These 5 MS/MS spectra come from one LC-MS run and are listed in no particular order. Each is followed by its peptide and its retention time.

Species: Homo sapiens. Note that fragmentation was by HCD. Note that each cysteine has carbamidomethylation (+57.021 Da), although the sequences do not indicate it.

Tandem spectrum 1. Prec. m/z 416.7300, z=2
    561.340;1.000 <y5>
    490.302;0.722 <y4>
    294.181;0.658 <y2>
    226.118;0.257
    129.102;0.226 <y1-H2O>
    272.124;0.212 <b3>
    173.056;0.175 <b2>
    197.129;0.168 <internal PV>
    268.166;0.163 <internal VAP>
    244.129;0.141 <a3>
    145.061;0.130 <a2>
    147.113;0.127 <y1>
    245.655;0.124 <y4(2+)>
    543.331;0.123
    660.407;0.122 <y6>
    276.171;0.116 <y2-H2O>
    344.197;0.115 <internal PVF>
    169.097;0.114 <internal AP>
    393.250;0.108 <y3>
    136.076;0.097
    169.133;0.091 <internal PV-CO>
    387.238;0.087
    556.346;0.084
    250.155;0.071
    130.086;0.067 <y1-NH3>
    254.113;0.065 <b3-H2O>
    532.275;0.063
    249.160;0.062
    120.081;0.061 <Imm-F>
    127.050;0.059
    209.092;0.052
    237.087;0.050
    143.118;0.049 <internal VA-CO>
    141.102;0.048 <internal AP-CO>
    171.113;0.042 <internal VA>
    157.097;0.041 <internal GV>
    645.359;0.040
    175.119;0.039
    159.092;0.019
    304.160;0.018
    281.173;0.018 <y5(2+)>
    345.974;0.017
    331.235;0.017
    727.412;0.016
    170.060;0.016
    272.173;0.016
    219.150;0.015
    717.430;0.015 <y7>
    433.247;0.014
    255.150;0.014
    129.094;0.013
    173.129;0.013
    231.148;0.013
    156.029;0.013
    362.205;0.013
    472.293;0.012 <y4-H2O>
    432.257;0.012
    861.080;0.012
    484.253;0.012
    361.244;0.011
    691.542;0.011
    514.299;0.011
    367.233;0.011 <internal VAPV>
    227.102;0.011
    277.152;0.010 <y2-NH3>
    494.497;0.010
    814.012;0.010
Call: DGVAPVFK (0.90)
Elution time: 35.5 minutes

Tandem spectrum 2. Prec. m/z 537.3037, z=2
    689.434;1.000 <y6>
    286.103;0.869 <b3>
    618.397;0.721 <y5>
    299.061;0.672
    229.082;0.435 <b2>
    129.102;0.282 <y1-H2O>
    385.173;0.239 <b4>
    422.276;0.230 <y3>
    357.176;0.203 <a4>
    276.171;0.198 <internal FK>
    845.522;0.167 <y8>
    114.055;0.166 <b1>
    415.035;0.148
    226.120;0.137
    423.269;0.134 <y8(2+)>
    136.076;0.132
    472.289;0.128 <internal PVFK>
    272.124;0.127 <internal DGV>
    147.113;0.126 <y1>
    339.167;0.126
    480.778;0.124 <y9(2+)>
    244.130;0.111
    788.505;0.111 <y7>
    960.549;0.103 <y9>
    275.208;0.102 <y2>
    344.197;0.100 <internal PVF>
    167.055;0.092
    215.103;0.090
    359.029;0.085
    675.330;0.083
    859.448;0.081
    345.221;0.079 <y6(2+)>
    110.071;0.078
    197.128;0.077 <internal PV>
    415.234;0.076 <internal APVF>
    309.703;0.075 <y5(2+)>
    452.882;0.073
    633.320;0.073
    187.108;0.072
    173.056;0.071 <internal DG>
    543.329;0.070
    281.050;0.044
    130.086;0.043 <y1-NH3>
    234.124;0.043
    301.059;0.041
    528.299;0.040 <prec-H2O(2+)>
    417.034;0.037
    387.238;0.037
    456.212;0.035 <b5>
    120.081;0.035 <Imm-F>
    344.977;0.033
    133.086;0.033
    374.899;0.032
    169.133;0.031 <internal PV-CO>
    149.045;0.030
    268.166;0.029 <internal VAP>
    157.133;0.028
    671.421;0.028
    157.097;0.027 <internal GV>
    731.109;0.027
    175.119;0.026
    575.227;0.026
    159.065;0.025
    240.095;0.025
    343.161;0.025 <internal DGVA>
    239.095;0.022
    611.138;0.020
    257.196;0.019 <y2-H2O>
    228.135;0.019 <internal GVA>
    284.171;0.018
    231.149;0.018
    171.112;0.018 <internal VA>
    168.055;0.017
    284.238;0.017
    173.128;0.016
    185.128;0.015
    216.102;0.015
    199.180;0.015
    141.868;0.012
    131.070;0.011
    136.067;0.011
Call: [+42.0106]-ADGVAPVFKK (0.99)
Elution time: 37.2 minutes

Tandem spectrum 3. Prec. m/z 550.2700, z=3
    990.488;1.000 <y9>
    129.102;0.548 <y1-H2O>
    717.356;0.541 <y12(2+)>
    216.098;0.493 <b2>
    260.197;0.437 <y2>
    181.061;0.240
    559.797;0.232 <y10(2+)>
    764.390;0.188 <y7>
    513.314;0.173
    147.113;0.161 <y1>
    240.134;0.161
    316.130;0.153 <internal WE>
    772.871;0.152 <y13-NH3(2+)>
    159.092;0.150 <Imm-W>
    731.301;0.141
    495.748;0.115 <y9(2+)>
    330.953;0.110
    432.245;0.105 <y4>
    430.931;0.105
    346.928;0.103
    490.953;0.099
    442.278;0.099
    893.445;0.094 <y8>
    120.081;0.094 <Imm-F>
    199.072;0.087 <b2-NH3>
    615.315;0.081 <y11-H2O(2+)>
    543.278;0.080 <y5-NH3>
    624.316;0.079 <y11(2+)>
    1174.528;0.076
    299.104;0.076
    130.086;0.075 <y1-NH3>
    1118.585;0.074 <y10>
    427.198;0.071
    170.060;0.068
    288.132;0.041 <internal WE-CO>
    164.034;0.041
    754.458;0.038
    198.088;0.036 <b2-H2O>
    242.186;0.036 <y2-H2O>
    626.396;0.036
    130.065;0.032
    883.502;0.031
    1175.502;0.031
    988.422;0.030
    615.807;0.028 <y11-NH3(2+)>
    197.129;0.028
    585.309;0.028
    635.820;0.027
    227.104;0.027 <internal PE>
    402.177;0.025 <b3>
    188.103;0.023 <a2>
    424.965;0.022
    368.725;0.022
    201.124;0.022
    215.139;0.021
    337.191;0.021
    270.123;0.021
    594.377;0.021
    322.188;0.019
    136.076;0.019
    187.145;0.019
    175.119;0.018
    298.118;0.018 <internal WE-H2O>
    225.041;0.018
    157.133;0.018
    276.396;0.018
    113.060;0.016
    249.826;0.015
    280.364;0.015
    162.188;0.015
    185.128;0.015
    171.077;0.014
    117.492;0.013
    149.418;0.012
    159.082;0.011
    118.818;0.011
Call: SQWEKPEGFQGDLK (0.99)
Elution time: 37.7 minutes

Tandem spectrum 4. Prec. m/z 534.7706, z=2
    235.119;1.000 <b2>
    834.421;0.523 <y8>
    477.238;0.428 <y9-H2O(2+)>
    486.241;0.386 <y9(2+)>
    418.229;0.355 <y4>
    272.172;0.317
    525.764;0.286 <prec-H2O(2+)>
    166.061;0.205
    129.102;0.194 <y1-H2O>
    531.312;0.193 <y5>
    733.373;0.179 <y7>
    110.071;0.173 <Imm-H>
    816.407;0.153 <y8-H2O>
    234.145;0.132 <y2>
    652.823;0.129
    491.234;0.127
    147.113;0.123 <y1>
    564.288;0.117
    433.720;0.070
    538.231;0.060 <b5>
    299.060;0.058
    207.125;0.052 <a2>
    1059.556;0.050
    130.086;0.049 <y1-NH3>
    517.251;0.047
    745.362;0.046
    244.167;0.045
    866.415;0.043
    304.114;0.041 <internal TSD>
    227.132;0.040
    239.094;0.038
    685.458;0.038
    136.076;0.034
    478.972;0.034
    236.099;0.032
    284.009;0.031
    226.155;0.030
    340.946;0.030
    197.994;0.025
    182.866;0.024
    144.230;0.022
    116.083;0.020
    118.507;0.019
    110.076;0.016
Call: PHTSDLPSSK (0.99)
Elution time: 32.0 minutes

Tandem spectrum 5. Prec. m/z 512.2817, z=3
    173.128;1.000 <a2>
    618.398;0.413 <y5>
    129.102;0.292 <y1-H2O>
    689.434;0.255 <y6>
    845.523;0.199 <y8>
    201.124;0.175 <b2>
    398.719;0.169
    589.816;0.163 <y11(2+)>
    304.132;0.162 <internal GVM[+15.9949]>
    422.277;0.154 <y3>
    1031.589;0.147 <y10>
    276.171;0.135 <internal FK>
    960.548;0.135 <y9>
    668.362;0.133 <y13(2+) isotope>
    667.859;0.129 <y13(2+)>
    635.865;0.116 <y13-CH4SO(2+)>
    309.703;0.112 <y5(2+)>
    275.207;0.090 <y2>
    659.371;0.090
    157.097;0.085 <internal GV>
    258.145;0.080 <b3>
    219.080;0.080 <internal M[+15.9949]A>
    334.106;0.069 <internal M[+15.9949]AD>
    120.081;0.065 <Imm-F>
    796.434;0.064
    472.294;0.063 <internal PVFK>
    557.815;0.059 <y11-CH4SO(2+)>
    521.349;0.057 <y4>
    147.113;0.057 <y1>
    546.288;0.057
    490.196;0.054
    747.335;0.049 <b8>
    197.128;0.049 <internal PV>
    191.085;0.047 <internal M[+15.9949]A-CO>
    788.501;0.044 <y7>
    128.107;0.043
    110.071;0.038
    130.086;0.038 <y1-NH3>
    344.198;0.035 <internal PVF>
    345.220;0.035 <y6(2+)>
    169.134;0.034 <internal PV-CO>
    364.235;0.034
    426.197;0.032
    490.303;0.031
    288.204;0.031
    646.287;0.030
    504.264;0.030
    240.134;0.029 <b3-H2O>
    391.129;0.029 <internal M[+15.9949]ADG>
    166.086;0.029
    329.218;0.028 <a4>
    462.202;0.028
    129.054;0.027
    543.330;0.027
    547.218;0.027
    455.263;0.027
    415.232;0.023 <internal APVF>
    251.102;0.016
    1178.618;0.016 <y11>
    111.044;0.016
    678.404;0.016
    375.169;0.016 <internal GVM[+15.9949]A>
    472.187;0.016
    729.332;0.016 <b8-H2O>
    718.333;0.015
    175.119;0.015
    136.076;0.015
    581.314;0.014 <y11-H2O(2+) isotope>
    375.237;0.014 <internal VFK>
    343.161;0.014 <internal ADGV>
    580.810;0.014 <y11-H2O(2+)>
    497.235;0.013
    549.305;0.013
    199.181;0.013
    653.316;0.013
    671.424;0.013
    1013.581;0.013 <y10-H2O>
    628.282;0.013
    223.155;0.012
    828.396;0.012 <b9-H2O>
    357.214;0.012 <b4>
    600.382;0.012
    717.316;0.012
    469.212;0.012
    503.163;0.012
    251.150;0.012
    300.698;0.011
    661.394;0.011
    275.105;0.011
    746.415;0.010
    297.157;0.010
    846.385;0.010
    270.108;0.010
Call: SLGVM[+15.9949]ADGVAPVFKK (0.99)
Elution time: 39.9 minutes